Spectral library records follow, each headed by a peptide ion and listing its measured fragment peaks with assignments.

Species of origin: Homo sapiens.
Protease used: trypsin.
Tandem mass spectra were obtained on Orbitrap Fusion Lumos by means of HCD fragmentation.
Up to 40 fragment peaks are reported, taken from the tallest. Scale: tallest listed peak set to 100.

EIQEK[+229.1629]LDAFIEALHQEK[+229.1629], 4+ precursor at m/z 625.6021
1. [110.071,25] Imm-H
2. [120.081,36] Imm-F
3. [178.328,27]
4. [197.129,54]
5. [215.139,90] a2
6. [225.124,19] b2-H2O
7. [230.171,100] cleaved tag
8. [241.082,19]
9. [258.109,21] QE internal
10. [299.182,21]
11. [308.188,34] y3-H2O^2
12. [330.271,17]
13. [353.183,38] b3-H2O
14. [376.277,50] y1
15. [385.723,51] y4^2
16. [487.309,28] y2-H2O
17. [505.320,54] y2
18. [542.305,21] y7^2
19. [586.377,19] K[+229.1629]LD internal
20. [598.341,29]
21. [599.348,40]
22. [615.366,31] y3-H2O
23. [616.361,25]
24. [633.379,91] y3
25. [667.728,22]
26. [672.380,16] y9^2
27. [672.883,27]
28. [707.901,19] y10^2
29. [708.401,38]
30. [710.743,23]
31. [715.421,21] EK[+229.1629]LD internal
32. [747.752,17]
33. [753.425,26]
34. [765.412,19] y11^2
35. [765.915,41]
36. [770.437,81] y4
37. [822.455,22]
38. [839.480,18] b5-H2O
39. [883.520,22] y5
40. [954.556,20] y6
Probability: 0.99

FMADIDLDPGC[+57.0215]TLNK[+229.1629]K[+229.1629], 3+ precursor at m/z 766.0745
1. [110.071,14]
2. [120.081,31] Imm-F
3. [136.075,11]
4. [158.096,6]
5. [178.319,33]
6. [178.339,19]
7. [201.123,15]
8. [203.118,51]
9. [229.119,8]
10. [230.170,74] cleaved tag
11. [251.121,49] a2
12. [279.116,15] b2
13. [313.246,6]
14. [318.112,10] MAD internal
15. [344.147,6] DID internal
16. [376.277,39] y1
17. [415.182,5] ADID internal
18. [465.183,8] b4
19. [560.396,11]
20. [571.367,17]
21. [611.377,7] y6^2
22. [672.917,15]
23. [673.423,27]
24. [684.450,12]
25. [688.413,100] y8^2
26. [708.439,21]
27. [708.940,50]
28. [745.929,10] y9^2
29. [757.437,6]
30. [847.590,6] y3
31. [856.480,10]
32. [859.982,7] y11^2
33. [890.515,6]
34. [971.508,10]
35. [1071.097,8]
36. [1190.703,5]
37. [1218.695,16]
38. [1221.703,10]
39. [1374.782,7]
40. [1375.777,18]
Probability: 0.99

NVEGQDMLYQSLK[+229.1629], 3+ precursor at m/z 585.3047
1. [110.071,7]
2. [120.081,5]
3. [136.076,74] Imm-Y
4. [141.102,7]
5. [148.834,5]
6. [169.097,7]
7. [173.128,7]
8. [178.334,6]
9. [181.097,7]
10. [186.124,45] a2
11. [200.140,6]
12. [214.119,12] b2
13. [230.171,29] cleaved tag
14. [249.161,5]
15. [292.130,11] YQ internal
16. [297.120,9]
17. [301.115,10] GQD internal
18. [343.162,7] b3
19. [343.725,14] y4-H2O^2
20. [376.277,100] y1
21. [412.148,15]
22. [430.158,9] EGQD internal
23. [475.345,8]
24. [489.361,42] y2
25. [539.211,5]
26. [558.377,6] y3-H2O
27. [576.393,90] y3
28. [643.271,12] b6
29. [686.444,11] y4-H2O
30. [687.428,24] y4-NH3
31. [698.295,7]
32. [704.451,39] y4
33. [757.290,5] b7-NH3
34. [774.310,6] b7
35. [832.476,7]
36. [849.500,5] y5-H2O
37. [867.515,26] y5
38. [870.375,6] b8-NH3
39. [887.397,5] b8
40. [980.599,6] y6
Probability: 0.99

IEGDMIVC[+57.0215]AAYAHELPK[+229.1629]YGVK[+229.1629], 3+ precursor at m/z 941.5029
1. [110.071,19] Imm-H
2. [178.314,16]
3. [178.334,88]
4. [215.139,19] a2
5. [230.170,63] cleaved tag
6. [243.134,39] b2
7. [302.098,33] EGD internal
8. [345.200,17]
9. [376.275,30] y1
10. [415.182,30] b4
11. [433.139,26] EGDM internal
12. [470.222,24]
13. [518.227,25] a5
14. [532.363,24] y3
15. [546.222,35] b5
16. [572.244,16]
17. [575.374,53] y6^2
18. [631.918,45] y7^2
19. [670.382,18]
20. [695.433,30] y4
21. [696.940,16]
22. [764.964,50] y9^2
23. [765.467,61] y9^2 iso1
24. [800.485,40] y10^2
25. [847.465,15]
26. [882.016,24] y11^2
27. [882.521,51]
28. [917.543,17] y12^2
29. [918.042,39]
30. [953.556,46]
31. [1015.469,19]
32. [1033.068,39] y14^2
33. [1033.565,96]
34. [1082.601,48] y15^2
35. [1083.107,93] y15^2 iso1
36. [1139.646,35]
37. [1149.740,100] y6
38. [1262.818,19] y7
39. [1263.828,24] y7 iso1
40. [1391.862,19] y8
Probability: 0.99